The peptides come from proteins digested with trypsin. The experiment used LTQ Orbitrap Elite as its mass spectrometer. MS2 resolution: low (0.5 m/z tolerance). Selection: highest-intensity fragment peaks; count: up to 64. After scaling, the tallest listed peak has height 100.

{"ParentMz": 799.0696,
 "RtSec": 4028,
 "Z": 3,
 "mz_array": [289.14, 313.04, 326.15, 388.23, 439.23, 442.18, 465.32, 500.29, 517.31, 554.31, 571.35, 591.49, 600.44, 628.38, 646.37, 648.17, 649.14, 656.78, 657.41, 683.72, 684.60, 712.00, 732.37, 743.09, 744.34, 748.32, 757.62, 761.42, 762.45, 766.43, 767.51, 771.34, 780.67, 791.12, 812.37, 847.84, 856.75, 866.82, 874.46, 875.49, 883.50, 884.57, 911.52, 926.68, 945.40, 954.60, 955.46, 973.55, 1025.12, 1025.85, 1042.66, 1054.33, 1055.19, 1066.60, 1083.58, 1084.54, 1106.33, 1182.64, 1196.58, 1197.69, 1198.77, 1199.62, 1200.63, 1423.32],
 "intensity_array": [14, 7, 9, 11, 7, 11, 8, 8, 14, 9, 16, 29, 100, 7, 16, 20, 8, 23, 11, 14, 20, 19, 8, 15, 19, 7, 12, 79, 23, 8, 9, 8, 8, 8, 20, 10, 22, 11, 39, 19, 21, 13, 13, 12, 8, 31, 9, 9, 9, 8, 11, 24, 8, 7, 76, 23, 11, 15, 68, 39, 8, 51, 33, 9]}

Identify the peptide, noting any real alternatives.
AIQEELQAAELPEVLDEEVNR
Reliability: 0.99

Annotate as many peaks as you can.
289.14 is y2 +NR; 388.23 is y3 +V; 517.31 is y4 +E; 646.37 is y5 +E; 761.42 is y6 +D; 874.46 is y7 +L; 973.55 is y8 +V; 1199.62 is y10 +PE; 600.44 is y10(2+); 656.78 is y11(2+) +L; 856.75 is y15(2+); 1106.33 is y19(2+); 442.18 is b4; 571.35 is b5 +E; 812.37 is b7 +LQ; 883.50 is b8 +A; 954.60 is b9 +A; 1083.58 is b10 +E; 1196.58 is b11 +L; 712.00 is b13(2+) +PE; 1054.33 is b19(2+); 500.29 is y4-NH3; 628.38 is y5-H2O; 744.34 is y6-NH3; 1182.64 is y10-NH3; 591.49 is y10-H2O(2+); 554.31 is b5-NH3; 1066.60 is b10-NH3; 762.45 is y6+i; 884.57 is b8+i; 955.46 is b9+i; 1197.69 is b11+i; 1200.63 is y10+i

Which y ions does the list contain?
y2, y3, y4, y5, y6, y7, y8, y10, y11, y15 and y19.

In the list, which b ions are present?
b4, b5, b7, b8, b9, b10, b11, b13 and b19.